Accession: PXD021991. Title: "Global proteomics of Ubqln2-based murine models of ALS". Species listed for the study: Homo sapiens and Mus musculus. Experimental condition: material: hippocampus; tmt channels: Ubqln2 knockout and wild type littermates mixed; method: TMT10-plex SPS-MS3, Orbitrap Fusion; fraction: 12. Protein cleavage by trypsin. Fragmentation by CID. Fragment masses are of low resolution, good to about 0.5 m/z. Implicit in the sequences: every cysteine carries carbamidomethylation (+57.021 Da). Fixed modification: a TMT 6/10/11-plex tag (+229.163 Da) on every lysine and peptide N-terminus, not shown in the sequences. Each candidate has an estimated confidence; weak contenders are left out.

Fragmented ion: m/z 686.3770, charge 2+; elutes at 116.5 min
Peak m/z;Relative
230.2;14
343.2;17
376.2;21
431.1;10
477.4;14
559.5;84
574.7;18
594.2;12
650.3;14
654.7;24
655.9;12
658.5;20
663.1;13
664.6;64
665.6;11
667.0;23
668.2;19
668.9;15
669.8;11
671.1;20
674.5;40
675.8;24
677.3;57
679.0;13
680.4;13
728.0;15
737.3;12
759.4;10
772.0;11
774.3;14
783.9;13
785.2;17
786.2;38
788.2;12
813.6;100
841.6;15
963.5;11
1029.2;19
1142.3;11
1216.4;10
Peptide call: ITDYGLASFR, good
Molecular formula: C60[13C]4H99N14[15N]O18
Calculated mass: 1370.7397 Da
Precursor mass error: -0.2 ppm
Order taken from the database: T2-D3, G5-A7, S8-R10
Ions assigned: b1 (343.2), b3 (559.5), y6 (650.3), prec-H2O++ (677.3), y7 (813.6), b7 (963.5), y9 (1029.2)